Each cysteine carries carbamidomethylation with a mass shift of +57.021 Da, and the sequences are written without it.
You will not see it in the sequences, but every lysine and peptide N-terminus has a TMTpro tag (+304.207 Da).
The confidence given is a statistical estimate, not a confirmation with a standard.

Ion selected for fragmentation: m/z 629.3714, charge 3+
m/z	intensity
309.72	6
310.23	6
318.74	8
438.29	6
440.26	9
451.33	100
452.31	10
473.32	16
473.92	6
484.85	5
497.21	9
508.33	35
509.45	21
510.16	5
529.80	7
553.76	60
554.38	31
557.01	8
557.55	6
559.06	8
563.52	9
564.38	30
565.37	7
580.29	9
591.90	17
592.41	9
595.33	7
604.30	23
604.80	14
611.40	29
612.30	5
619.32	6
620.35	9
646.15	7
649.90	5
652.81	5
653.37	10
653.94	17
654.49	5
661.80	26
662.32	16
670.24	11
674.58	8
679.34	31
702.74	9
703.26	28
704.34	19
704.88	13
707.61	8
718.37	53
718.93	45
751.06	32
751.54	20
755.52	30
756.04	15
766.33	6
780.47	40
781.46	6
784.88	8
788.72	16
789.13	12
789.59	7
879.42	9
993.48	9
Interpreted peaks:
451.33 y1
452.31 y1 isotope
497.21 b5++
553.76 b6++
564.38 y2
565.37 y2 isotope
595.33 b7-H2O++
604.30 b7++
619.32 b2
652.81 b8-H2O++
661.80 b8++
679.34 y3
718.37 b9++
766.33 b3
780.47 y4
781.46 y4 isotope
879.42 b4
993.48 b5
First choice: QWFINITDIK, probability 99%
Chemical formula: C77[13C]14H142N16[15N]4O22; Precursor mass error: -1.9 ppm; Bonds covered: 8 of 9; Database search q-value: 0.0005; From protein: Isoleucine--tRNA ligase, mitochondrial (IARS2, Q9NSE4); Residues: 480-489

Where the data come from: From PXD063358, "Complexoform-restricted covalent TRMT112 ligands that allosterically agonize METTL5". The analysed material came from Homo sapiens. Sample conditions: strain: Ramos; material: cells; extract: streptavidin enrichment of probe-labelled proteins (protein-directed ABPP); method: TMT multiplex, MS3, Orbitrap; multiplexed conditions: DMSO or competitors FWG-1A, FWG-1B, FWG-2A, FWG-2B (50 µM, 3 h) followed by alkyne probes FWG-3A, FWG-3B, FWG-4A, FWG-4B (10 µM, 1 h); fraction: 10. Proteins were proteolysed with trypsin. Peptide fragmentation: CID. Fragment tolerance: 0.5 m/z.